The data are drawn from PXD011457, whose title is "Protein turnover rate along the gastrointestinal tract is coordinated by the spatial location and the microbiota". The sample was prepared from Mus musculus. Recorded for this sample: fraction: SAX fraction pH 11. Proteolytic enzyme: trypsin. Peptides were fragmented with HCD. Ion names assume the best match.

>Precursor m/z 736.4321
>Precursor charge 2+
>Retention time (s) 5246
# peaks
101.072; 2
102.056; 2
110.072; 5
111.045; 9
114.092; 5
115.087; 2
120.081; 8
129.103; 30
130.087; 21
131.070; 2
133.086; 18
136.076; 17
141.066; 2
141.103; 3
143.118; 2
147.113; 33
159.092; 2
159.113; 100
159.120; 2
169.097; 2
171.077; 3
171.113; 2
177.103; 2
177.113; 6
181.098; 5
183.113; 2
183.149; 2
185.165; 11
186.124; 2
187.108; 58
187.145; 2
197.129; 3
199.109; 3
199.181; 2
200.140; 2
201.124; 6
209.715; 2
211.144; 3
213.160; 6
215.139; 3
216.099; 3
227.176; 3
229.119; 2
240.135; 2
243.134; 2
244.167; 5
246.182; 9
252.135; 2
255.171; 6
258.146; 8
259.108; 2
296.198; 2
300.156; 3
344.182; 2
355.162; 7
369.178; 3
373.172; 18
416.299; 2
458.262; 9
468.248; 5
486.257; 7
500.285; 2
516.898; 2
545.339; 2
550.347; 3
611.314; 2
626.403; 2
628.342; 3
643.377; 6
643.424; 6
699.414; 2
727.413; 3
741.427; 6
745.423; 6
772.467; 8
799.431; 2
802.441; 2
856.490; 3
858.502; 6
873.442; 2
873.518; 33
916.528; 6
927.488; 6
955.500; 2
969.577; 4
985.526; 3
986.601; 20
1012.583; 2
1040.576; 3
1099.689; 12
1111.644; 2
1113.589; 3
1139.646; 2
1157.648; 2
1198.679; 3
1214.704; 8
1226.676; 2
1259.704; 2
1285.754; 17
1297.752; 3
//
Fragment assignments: y1+ = 147.11; y2+ = 246.18; y5+ = 643.42; y6+ = 772.47; y7+ = 873.52; y8+ = 986.60; y9+ = 1099.69; y9++ = 550.35; y10+ = 1214.70; y11+ = 1285.75; y11++ = 643.38; b2+ = 187.11; b3+ = 258.15; b4+ = 373.17; b5+ = 486.26; b9+ = 985.53; b10+ = 1113.59; b11+ = 1226.68; y1-H2O+ = 129.10; y1-NH3+ = 130.09; y5-NH3+ = 626.40; y7-NH3+ = 856.49; y8-NH3+ = 969.58; b2-H2O+ = 169.10; b3-H2O+ = 240.14; b4-H2O+ = 355.16; b5-H2O+ = 468.25; a2+ = 159.11; a5+ = 458.26; a11+ = 1198.68; int VA-CO = 143.12; int VA = 171.11; int LV-CO = 185.17; int IT-CO = 187.15; int IT-H2O = 197.13; int LI-CO = 199.18; int DL-CO = 201.12; int LV = 213.16; int IT = 215.14; int LI = 227.18; int DL = 229.12; int ADL = 300.16; int ITE = 344.18; int ITER = 500.29; immonium Q = 101.07; immonium E = 102.06
Peptide: SVADLITERQLVK (0.90)
Modifications: none
Explained intensity: 71%
Backbone bonds with an ion: 11 of 12
Precursor neutral mass: 1470.850 Da